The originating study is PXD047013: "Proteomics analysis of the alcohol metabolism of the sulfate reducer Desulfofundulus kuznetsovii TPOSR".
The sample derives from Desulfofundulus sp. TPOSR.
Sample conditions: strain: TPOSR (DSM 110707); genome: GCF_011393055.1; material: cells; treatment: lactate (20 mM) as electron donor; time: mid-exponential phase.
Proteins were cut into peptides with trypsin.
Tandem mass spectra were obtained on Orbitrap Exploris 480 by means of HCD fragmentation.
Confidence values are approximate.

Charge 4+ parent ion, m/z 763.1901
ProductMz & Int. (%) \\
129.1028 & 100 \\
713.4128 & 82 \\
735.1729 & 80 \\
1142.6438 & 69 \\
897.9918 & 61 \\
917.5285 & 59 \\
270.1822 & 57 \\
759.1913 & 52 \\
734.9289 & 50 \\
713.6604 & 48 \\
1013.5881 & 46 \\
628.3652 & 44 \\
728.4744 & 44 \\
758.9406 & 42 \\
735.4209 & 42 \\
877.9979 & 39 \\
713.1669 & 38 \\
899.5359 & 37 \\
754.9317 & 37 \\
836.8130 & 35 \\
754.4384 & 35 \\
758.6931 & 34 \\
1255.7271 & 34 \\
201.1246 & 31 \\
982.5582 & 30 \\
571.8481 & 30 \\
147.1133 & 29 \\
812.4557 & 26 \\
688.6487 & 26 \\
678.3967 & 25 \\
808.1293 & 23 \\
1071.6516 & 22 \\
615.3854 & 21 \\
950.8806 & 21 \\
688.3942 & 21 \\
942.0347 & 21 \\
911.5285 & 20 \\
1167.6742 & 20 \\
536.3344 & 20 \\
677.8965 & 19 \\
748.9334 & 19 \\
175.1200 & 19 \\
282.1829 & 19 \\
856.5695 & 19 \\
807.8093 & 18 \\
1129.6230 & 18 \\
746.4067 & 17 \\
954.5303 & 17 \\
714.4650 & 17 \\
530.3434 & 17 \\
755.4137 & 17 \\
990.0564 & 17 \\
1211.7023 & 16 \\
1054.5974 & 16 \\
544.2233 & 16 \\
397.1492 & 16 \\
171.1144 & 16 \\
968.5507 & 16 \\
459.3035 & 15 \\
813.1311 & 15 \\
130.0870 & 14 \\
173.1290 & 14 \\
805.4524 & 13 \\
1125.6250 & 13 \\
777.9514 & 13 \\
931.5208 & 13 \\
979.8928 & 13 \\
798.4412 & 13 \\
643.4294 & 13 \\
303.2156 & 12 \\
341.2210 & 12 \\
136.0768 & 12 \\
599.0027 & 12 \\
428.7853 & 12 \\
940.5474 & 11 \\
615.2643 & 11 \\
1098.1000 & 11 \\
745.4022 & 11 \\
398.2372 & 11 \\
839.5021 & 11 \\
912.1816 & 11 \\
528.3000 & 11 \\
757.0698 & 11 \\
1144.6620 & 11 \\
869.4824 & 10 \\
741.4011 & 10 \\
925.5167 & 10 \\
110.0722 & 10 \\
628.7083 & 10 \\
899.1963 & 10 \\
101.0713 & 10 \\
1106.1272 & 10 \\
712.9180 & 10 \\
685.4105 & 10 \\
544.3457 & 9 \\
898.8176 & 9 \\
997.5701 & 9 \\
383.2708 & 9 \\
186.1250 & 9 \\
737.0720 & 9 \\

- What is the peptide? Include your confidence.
  LSVGGKSPLTGGIKEANAGGIASQKLANLGIK (prob. 99%)

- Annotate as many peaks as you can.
  Imm-Q 101.0713
y1-H2O 129.1028
y1-NH3 130.0870
y1 147.1133
a2 173.1290
b2 201.1246
b3-H2O 282.1829
y8²⁺ 428.7853
y10²⁺ 536.3344
y5 544.3457
y11²⁺ 571.8481
b20³⁺ 599.0027
y6 615.3854
y19³⁺ 628.3652
y14²⁺ 685.4105
y29⁴⁺ 688.3942
y29⁴⁺ isotope 688.6487
b15²⁺ 712.9180
y30⁴⁺ 713.1669
y30⁴⁺ isotope 713.4128
y30⁴⁺ 2nd isotope 713.6604
y7 728.4744
parent-H2O⁴⁺ 758.6931
parent-NH3⁴⁺ 758.9406
parent-NH3⁴⁺ isotope 759.1913
y16²⁺ 777.9514
b17²⁺ 805.4524
y25³⁺ 807.8093
b26³⁺ 812.4557
y26³⁺ 836.8130
b9 839.5021
y8 856.5695
b19²⁺ 869.4824
y18²⁺ 877.9979
b20²⁺ 897.9918
y29³⁺ 917.5285
b10 940.5474
y19²⁺ 942.0347
b21²⁺ 954.5303
b31³⁺ 968.5507
b22²⁺ 990.0564
b11 997.5701
b12 1054.5974
y10 1071.6516
y23²⁺ 1106.1272
b13 1167.6742